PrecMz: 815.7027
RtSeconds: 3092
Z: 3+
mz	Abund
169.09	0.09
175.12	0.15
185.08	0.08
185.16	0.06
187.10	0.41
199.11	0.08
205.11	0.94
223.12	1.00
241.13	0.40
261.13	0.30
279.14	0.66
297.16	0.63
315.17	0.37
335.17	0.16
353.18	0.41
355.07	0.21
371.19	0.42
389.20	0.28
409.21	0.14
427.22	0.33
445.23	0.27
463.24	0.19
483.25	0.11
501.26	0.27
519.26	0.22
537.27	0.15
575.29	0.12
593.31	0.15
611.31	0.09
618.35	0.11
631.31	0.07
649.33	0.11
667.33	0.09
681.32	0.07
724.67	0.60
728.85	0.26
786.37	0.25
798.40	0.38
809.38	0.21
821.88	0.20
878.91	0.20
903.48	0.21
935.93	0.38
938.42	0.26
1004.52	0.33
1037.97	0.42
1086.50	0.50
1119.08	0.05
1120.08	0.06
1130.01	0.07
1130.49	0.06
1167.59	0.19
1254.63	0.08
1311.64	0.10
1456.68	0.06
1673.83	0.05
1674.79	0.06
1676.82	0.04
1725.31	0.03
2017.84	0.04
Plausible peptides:
* WSPGFNNADNQNLSYNRYER | 90%
Modifications: none | Molecular formula: C106H149N33O35 | Calculated monoisotopic mass: 2444.0894 Da | Precursor mass error: -1.3 ppm | Share of listed intensity explained: 22% | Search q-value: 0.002 | Source protein: Vesicle-fusing ATPase (PF3D7_0303000, O77313) | Position in protein: 191-210 | Organism: Plasmodium falciparum | Neutral mass: 2444.086 Da | Order taken from the database: G4-F5, N10-E19
Identified fragments: 175.12 is y1, 1456.68 is y11, 728.85 is y11++, 786.37 is y12++, 821.88 is y13++, 878.91 is y14++, 935.93 is y15++, 1037.97 is y17++, 1086.50 is y18++, 724.67 is y18+++, 1130.01 is y19++

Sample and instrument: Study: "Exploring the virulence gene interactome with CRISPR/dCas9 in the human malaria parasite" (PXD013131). The sample was obtained from Plasmodium falciparum 3D7. Cleaved with trypsin. Instrument and fragmentation method: Q Exactive HF-X, HCD.